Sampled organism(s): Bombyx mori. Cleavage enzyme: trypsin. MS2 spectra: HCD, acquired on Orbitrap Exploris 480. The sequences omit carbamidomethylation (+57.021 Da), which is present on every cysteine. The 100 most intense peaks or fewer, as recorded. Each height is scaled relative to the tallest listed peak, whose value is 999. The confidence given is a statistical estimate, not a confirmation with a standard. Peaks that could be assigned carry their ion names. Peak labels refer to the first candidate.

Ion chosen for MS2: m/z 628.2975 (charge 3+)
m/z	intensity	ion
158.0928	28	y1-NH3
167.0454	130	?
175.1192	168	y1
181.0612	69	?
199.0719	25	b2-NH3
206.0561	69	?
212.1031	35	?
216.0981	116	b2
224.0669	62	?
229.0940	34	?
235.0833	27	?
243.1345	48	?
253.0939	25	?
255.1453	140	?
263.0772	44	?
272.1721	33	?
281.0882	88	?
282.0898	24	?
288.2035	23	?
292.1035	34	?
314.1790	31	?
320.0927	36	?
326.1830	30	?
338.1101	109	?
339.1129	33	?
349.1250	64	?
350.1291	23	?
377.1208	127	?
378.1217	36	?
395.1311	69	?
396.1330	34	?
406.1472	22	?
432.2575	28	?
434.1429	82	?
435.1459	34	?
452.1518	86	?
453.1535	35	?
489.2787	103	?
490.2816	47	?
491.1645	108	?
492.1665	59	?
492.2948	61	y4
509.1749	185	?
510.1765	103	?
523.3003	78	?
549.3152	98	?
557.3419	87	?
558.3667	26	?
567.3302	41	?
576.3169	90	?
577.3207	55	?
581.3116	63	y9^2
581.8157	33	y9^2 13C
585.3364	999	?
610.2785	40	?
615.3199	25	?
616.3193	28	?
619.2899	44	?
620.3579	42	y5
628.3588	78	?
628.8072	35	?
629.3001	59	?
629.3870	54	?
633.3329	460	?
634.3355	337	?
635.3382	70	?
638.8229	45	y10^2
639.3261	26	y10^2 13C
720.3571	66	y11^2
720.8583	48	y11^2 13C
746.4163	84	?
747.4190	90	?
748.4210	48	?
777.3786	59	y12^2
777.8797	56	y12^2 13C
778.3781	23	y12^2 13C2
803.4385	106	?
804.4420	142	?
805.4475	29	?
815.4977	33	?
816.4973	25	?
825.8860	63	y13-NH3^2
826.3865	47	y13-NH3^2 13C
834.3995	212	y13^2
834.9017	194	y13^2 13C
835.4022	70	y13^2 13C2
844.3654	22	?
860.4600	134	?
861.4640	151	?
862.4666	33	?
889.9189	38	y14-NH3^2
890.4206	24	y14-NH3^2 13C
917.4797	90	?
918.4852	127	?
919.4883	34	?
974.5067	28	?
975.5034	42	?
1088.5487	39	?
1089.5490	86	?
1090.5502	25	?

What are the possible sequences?
SQNNYDREQQQGLFR (very high, 99%)

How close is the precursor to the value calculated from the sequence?
Theory gives m/z 628.2979; the error is then -0.6 ppm.